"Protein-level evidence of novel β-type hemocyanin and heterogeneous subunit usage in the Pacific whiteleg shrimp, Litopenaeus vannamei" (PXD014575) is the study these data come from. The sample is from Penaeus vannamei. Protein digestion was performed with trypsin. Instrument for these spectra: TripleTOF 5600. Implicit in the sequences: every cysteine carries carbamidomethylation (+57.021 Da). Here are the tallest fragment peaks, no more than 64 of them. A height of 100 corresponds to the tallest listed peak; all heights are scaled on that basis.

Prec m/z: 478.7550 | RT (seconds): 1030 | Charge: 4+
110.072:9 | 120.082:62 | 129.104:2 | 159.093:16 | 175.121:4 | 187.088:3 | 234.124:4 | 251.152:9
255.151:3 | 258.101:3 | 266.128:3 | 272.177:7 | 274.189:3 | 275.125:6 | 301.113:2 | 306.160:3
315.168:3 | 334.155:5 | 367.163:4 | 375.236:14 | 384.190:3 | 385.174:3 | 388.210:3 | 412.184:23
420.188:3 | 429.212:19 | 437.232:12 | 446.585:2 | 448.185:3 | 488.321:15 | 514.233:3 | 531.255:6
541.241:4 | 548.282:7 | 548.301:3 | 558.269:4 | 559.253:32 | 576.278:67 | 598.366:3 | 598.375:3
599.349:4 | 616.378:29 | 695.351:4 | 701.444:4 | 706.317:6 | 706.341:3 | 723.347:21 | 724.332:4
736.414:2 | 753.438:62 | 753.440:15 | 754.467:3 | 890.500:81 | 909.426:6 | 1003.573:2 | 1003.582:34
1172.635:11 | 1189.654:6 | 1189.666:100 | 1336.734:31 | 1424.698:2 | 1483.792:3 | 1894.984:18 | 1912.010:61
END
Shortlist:
1) KGENFFWIHHQLTVR, 99%
Matched intensity: 77%
Bonds covered: 12 of 14
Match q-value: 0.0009
Measured neutral mass: 1910.991 Da
Annotated peaks: 175.121 -> y1 | 274.189 -> y2 | 375.236 -> y3 | 488.321 -> y4 | 616.378 -> y5 | 753.438 -> y6 | 890.500 -> y7 | 1003.582 -> y8 | 1189.654 -> y9 | 1336.734 -> y10 | 1483.792 -> y11 | 315.168 -> b3 | 429.212 -> b4 | 576.278 -> b5 | 723.347 -> b6 | 909.426 -> b7 | 1424.698 -> b11 | 598.366 -> y5-H2O | 599.349 -> y5-NH3 | 736.414 -> y6-NH3 | 1172.635 -> y9-NH3 | 412.184 -> b4-NH3 | 558.269 -> b5-H2O | 559.253 -> b5-NH3 | 706.317 -> b6-NH3 | 548.282 -> a5 | 695.351 -> a6 | 1912.010 -> p | 251.152 -> internal IH | 275.125 -> internal HH | 301.113 -> internal GEN | 306.160 -> internal FW-CO | 334.155 -> internal FW | 388.210 -> internal IHH | 437.232 -> internal WIH | 448.185 -> internal GENF | 110.072 -> immonium H | 120.082 -> immonium F | 159.093 -> immonium W